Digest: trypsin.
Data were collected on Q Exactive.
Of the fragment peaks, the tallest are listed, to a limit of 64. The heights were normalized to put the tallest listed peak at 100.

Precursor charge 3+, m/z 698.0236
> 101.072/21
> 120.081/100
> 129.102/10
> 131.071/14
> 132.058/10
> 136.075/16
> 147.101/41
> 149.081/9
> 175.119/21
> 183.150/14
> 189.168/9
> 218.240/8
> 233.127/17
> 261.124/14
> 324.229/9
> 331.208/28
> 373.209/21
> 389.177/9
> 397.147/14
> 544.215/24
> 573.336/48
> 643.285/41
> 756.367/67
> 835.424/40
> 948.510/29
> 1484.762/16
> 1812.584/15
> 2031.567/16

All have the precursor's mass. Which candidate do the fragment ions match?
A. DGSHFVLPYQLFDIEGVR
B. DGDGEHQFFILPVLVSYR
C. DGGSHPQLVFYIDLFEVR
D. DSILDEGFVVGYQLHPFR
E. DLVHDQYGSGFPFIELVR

Answer: A, DGSHFVLPYQLFDIEGVR.

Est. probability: 99%
Ions assigned:
- 175.119: y1 +R
- 331.208: y3 +GV
- 573.336: y5 +IE
- 835.424: y7 +FD
- 948.510: y8 +L
- 397.147: b4
- 544.215: b5 +F
- 643.285: b6 +V
- 756.367: b7 +L
- 233.127: PY-CO internal
- 261.124: PY internal
- 101.072: imm. Q
- 120.081: imm. F
- 136.075: imm. Y